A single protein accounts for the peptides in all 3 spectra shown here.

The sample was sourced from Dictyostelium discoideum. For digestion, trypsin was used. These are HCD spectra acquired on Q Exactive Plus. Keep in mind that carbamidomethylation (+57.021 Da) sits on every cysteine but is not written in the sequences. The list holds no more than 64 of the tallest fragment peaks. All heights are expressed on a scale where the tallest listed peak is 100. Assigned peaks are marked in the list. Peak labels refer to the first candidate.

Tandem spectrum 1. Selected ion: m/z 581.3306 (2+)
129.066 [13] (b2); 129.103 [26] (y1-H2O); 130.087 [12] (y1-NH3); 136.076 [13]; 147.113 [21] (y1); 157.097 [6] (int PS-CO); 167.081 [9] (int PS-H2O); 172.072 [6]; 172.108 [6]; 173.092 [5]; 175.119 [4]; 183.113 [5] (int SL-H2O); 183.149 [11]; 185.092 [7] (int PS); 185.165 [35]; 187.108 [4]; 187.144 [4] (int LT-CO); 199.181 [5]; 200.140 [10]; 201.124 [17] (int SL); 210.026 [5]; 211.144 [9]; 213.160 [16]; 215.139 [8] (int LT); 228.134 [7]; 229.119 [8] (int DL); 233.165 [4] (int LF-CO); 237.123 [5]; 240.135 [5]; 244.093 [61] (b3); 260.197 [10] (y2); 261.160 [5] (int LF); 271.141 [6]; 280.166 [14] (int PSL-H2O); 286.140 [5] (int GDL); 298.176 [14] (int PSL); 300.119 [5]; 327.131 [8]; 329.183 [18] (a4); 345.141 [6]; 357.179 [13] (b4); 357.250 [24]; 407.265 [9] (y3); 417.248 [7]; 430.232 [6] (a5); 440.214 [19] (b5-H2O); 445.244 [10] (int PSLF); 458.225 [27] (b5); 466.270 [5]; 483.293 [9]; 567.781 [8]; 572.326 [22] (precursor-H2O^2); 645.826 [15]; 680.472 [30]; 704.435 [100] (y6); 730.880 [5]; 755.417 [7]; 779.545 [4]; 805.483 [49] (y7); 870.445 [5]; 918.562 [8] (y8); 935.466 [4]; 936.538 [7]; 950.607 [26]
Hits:
1. AGDLTPSLFLK (prob. 99%)

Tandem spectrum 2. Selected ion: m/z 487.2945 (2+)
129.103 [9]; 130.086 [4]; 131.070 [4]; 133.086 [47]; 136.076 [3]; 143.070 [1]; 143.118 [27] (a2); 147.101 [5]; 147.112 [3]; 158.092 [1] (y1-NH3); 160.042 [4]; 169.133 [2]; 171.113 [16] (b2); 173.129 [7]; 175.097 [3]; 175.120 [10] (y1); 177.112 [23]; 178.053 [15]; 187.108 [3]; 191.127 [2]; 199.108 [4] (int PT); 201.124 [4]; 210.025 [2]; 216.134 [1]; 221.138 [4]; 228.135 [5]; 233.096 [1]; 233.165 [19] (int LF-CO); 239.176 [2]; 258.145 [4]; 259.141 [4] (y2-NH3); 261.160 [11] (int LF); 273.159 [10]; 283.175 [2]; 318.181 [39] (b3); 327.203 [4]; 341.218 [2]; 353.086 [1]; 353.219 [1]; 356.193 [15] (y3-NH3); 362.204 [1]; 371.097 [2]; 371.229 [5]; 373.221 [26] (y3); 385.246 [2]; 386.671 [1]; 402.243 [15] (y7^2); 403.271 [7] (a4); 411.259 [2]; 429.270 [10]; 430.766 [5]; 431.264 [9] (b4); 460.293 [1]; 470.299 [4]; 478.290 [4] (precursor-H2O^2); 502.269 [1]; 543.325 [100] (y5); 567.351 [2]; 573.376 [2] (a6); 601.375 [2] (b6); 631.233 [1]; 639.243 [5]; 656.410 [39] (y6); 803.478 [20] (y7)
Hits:
1. GLFLGLPTR (prob. 99%)

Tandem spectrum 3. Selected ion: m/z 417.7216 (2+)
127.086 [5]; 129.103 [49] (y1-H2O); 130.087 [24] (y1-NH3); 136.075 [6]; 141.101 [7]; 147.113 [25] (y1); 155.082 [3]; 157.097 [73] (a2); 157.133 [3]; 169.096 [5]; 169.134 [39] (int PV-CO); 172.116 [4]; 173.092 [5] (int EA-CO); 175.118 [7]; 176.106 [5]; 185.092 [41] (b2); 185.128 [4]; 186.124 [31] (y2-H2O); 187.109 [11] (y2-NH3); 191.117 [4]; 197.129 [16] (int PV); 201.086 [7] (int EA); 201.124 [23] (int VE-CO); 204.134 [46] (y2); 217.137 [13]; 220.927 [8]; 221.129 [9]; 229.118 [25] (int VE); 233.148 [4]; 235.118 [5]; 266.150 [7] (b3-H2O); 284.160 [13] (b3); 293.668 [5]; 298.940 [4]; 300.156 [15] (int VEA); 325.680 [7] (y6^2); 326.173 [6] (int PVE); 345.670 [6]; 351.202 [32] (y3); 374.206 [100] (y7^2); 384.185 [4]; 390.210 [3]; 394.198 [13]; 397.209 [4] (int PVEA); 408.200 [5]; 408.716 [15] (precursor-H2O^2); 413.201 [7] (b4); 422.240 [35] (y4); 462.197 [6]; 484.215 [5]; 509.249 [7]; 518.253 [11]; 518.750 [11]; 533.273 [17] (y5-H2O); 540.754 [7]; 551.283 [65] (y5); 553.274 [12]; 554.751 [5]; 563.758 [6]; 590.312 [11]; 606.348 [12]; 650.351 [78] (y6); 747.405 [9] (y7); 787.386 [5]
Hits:
1. SPVEAFGK (prob. 99%)

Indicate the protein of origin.
Mitochondrial substrate carrier family protein N (mcfN, Q54BF6).

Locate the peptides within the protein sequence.
AGDLTPSLFLK (2-12), SPVEAFGK (143-150), GLFLGLPTR (261-269).

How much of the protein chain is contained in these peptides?
The sequence coverage is 28 of 298 residues, equal to 9%.